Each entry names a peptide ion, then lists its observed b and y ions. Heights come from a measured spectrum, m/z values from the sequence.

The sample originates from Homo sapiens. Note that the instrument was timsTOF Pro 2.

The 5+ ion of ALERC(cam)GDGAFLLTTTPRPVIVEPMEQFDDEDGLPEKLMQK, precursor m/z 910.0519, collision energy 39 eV
314.171  626 = b3;
406.212  719 = y3;
437.247  813 = y7²⁺;
595.785  559 = b11²⁺;
644.334  999 = y11²⁺;
701.848  566 = y12²⁺;
759.361  573 = y13²⁺;
776.433  979 = y6;
802.351  480 = b7;
859.373  366 = b8;
873.486  739 = y7;
930.410  366 = b9;
1026.966  593 = y17²⁺;
1028.536  400 = b19²⁺;
1075.493  566 = y18²⁺;
1077.478  553 = b10;
1085.078  420 = b20²⁺;
1134.612  673 = b21²⁺;
1140.014  753 = y19²⁺;
1158.619  153 = y10;
1190.562  300 = b11;
1199.133  406 = b22²⁺;
1303.646  446 = b12;
1694.813  60 = b30²⁺

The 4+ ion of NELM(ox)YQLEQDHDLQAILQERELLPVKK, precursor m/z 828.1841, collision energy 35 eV
244.093  999 = b2;
357.177  744 = b3;
471.329  973 = y4;
491.824  718 = y8²⁺;
504.212  484 = b4;
667.276  521 = b5;
709.306  399 = b11²⁺;
768.977  361 = y13²⁺;
795.334  250 = b6;
908.418  223 = b7;
1037.461  330 = b8;
1518.261  213 = b25²⁺

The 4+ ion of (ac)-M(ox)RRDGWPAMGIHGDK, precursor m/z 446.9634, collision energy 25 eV
262.140  652 = y2;
309.145  562 = b4²⁺;
319.161  881 = y3;
379.187  950 = y7²⁺;
456.220  999 = y4;
514.740  867 = b8²⁺;
556.271  548 = y10²⁺;
569.304  971 = y5;
626.326  541 = y6;
665.313  590 = b11²⁺;
762.353  83 = b13²⁺;
925.456  361 = y9

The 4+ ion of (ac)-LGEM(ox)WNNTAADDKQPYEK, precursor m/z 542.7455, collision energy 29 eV
276.155  330 = y2;
342.166  92 = b3;
396.716  353 = y6²⁺;
439.219  347 = y3;
454.230  226 = y7²⁺;
511.743  466 = y8²⁺;
536.271  595 = y4;
547.262  999 = y9²⁺;
582.780  359 = y10²⁺;
633.304  232 = y11²⁺;
664.330  185 = y5;
690.326  250 = y12²⁺;
747.347  332 = y13²⁺;
792.425  267 = y6;
840.387  195 = y14²⁺;
865.378  291 = b15²⁺;
907.452  105 = y7;
1022.479  105 = y8;
1093.516  252 = y9;
1164.553  146 = y10

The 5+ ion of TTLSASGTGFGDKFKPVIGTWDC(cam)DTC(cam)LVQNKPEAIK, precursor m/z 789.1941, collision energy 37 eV
331.234  494 = y3;
403.219  451 = b4;
557.329  451 = y5;
570.343  939 = y10²⁺;
685.424  358 = y6;
700.882  532 = y12²⁺;
758.395  999 = y13²⁺;
776.378  109 = b9;
798.407  456 = b16²⁺;
799.467  548 = y7;
838.411  597 = y14²⁺;
895.924  402 = y15²⁺;
927.526  500 = y8;
988.964  608 = y16²⁺;
1026.594  418 = y9;
1067.998  592 = y18²⁺;
1076.557  831 = b21²⁺;
1124.541  310 = y19²⁺;
1139.678  402 = y10;
1222.601  233 = y21²⁺;
1223.590  271 = b13;
1271.600  407 = b24²⁺

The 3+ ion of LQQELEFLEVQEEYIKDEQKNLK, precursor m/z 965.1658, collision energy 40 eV
242.150  999 = b2;
370.208  607 = b3;
499.251  626 = b4;
612.335  266 = b5;
741.378  430 = b6;
832.928  759 = y13²⁺;
882.462  594 = y14²⁺;
888.446  569 = b7;
1001.530  538 = b8;
1003.526  417 = y16²⁺;
1077.060  531 = y17²⁺;
1141.581  759 = y18²⁺;
1198.123  645 = y19²⁺;
1262.645  822 = y20²⁺;
1278.705  297 = y10;
1317.650  576 = b21²⁺;
1326.674  803 = y21²⁺

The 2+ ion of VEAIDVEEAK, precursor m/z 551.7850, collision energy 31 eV
218.150  59 = y2;
229.118  121 = b2;
300.155  194 = b3;
347.193  220 = y3;
413.239  51 = b4;
476.235  125 = y4;
528.266  94 = b5;
575.304  165 = y5;
627.335  22 = b6;
690.330  661 = y6;
756.377  38 = b7;
803.415  298 = y7;
874.452  999 = y8;
885.420  52 = b8;
1003.494  376 = y9

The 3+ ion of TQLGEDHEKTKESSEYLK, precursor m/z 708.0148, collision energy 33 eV
230.114  630 = b2;
343.198  357 = b3;
423.260  377 = y3;
428.208  274 = y7²⁺;
519.746  543 = b9²⁺;
552.303  290 = y4;
570.270  435 = b10²⁺;
606.827  709 = y10²⁺;
639.335  357 = y5;
644.289  506 = b6;
671.348  572 = y11²⁺;
698.839  452 = b12²⁺;
726.367  265 = y6;
739.878  493 = y12²⁺;
855.409  274 = y7;
890.423  767 = y15²⁺;
910.390  211 = b8;
946.965  999 = y16²⁺;
983.504  398 = y8;
988.466  406 = b17²⁺;
1084.552  265 = y9;
1139.533  240 = b10;
1212.647  108 = y10